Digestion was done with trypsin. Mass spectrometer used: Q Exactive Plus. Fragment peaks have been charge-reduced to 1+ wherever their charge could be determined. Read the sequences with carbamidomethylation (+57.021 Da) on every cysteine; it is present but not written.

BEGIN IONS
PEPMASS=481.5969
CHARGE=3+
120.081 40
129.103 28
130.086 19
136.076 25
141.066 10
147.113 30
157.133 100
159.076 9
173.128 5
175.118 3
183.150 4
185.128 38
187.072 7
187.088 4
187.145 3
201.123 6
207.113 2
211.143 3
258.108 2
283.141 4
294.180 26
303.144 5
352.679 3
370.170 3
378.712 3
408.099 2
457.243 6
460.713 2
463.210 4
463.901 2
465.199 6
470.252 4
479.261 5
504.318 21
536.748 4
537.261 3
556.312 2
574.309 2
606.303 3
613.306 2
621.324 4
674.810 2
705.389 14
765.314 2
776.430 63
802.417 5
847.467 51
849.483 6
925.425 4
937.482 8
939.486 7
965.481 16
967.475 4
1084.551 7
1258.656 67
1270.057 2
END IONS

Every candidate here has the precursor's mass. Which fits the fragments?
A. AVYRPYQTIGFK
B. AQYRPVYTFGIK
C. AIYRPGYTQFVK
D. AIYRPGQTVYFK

Chosen: D (AIYRPGQTVYFK). Tally of matched b and y ions: 2 for A, 1 for B, 5 for C and 8 for D.

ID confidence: 99%
Assigned peaks:
147.113 y1
294.180 y2
457.243 y3
556.312 y4
939.486 y8
470.252 y8++
1258.656 y10
185.128 b2
129.103 y1-H2O
130.086 y1-NH3
621.324 y10-NH3++
157.133 a2
173.128 internal TV-CO
201.123 internal TV
283.141 internal PGQ
120.081 immonium F
136.076 immonium Y